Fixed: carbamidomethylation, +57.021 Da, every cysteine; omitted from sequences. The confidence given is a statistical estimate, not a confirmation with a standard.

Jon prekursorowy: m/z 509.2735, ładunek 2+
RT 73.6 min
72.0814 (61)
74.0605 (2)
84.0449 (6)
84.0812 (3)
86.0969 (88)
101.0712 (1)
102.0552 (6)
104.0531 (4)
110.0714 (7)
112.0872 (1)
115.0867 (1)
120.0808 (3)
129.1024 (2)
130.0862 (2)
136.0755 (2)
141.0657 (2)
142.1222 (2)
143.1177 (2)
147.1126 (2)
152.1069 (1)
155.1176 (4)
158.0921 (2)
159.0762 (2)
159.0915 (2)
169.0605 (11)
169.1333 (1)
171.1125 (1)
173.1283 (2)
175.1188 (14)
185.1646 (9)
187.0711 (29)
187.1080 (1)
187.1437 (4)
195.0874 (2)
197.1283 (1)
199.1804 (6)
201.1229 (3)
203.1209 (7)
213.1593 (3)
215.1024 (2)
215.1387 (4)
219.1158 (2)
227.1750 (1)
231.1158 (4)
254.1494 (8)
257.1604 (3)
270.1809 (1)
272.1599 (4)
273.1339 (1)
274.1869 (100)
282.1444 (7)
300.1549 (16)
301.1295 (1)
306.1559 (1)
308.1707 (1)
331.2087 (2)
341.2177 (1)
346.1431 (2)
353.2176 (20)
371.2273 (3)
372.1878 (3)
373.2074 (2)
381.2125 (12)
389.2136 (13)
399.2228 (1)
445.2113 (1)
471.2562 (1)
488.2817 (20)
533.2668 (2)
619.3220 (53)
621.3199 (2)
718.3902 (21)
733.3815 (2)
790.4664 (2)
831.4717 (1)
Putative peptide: EGLVMVDVR 0.99
Formula: C43H76N12O14S
Calculated monoisotopic mass: 1016.5325 Da
Precursor error: -0.0 ppm
Backbone bonds with an ion: 7 of 8
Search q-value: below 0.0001
Protein match: Staphylococcal nuclease domain-containing protein (snd1, A0A8C4P0P1)
Position in protein: 981-989
Species: Dicentrarchus labrax
Neutral mass: 1016.532 Da
Order not shown by the fragments: E1-G2
Fragment ions:
72.0814: immonium V
84.0449: immonium E-H2O
86.0969: immonium L/I
102.0552: a1
104.0531: immonium M
112.0872: immonium R-NH3
143.1177: GL-CO internal
158.0921: y1-NH3
159.0762: a2
169.0605: b2-H2O
171.1125: GL internal
175.1188: y1
185.1646: LV-CO internal
187.0711: b2
187.1080: VD-CO internal
203.1209: VM-CO internal
213.1593: LV internal
215.1024: VD internal
231.1158: VM internal
257.1604: y2-NH3
270.1809: GLV internal
272.1599: a3
274.1869: y2
282.1444: b3-H2O
300.1549: b3
346.1431: MVD internal
371.2273: a4
372.1878: y3-NH3
381.2125: b4-H2O
389.2136: y3
399.2228: b4
445.2113: VMVD internal
471.2562: y4-NH3
488.2817: y4
619.3220: y5
718.3902: y6
831.4717: y7

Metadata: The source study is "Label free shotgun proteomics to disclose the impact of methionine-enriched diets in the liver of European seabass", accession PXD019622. The sample was obtained from Dicentrarchus labrax. European seabass juveniles were fed plant-based diets with four dietary methionine levels (0.77%, 1%, 1.36% and 1.66% w/w; 1% is the reference diet) for 85 days in triplicate tanks. Liver proteomes of three fish per tank (nine per diet) were compared by label-free shotgun proteomics to assess the hepatic response to methionine supplementation. Protease: trypsin. Analysis was carried out on Q Exactive.